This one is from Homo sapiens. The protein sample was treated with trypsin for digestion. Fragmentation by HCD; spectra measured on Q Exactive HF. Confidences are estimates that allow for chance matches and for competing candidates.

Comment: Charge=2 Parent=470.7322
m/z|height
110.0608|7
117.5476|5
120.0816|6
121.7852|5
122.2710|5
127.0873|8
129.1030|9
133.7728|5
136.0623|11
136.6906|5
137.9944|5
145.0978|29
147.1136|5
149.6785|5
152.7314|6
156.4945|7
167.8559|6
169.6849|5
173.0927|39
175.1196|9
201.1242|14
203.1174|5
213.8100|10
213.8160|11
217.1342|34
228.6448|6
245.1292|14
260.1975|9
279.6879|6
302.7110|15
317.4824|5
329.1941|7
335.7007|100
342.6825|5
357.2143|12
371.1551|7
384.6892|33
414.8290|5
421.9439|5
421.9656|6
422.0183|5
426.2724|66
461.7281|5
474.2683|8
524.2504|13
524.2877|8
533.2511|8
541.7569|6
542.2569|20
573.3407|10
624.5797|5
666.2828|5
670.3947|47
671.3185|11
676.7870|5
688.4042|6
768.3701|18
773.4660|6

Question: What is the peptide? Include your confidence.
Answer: ATPFPS(ph)LK
Certainty: near certain, 99%

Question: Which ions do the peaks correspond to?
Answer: imm(F) at 120.08 | y1-H2O at 129.10 | a2 at 145.10 | y1 at 147.11 | b2 at 173.09 | internal PF-CO at 217.13 | internal PF at 245.13 | y2 at 260.20 | y6-H3PO4++ at 335.70 | y6++ at 384.69 | y4-H3PO4 at 426.27 | p-H2O++ at 461.73 | y4 at 524.25 | y5-H3PO4 at 573.34 | y6-H3PO4 at 670.39 | y5 at 671.32 | y6 at 768.37

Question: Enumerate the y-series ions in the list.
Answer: y1, y2, y4, y5 and y6.